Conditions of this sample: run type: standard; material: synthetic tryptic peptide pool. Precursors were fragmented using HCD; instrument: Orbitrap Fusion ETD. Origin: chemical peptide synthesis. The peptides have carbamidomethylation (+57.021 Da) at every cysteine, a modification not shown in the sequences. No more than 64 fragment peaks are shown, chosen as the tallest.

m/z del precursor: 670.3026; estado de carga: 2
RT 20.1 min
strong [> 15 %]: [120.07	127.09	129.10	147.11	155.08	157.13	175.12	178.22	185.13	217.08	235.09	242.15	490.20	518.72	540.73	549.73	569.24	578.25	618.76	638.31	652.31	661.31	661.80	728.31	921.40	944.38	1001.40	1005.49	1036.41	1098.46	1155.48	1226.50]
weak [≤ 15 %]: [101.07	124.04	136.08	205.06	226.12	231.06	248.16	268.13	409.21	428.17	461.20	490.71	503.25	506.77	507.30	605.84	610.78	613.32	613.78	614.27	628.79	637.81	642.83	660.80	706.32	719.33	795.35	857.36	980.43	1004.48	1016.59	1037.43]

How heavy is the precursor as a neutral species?
Computed: 1338.591 Da. Method: (m/z − 1.00728) × 2.

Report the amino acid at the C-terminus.
That is threonine (T).

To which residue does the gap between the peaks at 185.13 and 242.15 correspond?
For a gap of 57.02, the match is glycine (G), with residue mass 57.02.

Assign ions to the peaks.
| m/z | ion |
|---|---|
| 120.07 | y1 |
| 127.09 | internal GP-28 |
| 136.08 | imm(Y) |
| 155.08 | internal GP |
| 157.13 | a2 |
| 185.13 | b2 |
| 217.08 | y2-18 |
| 226.12 | internal AGP |
| 231.06 | internal DD |
| 235.09 | y2 |
| 242.15 | b3 |
| 540.73 | y10-18^2+ |
| 549.73 | y10^2+ |
| 569.24 | y11-18^2+ |
| 578.25 | y11^2+ |
| 610.78 | b12^2+ |
| 661.31 | prec-18^2+ |
| 661.80 | prec-17^2+ |
| 728.31 | y6 |
| 857.36 | y7 |
| 944.38 | y8 |
| 1001.40 | y9 |
| 1098.46 | y10 |
| 1155.48 | y11 |

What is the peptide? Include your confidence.
  LAGPGSEKYSDDT 0.99

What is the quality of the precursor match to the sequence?
The calculated value is m/z 670.3042, and the resulting error is -2.5 ppm.

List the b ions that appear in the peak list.
b2, b3 and b12.

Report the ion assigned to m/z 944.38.
You are looking at y8 at m/z 944.38, which corresponds to the last 8 residues (SEKYSDDT), charge 1+.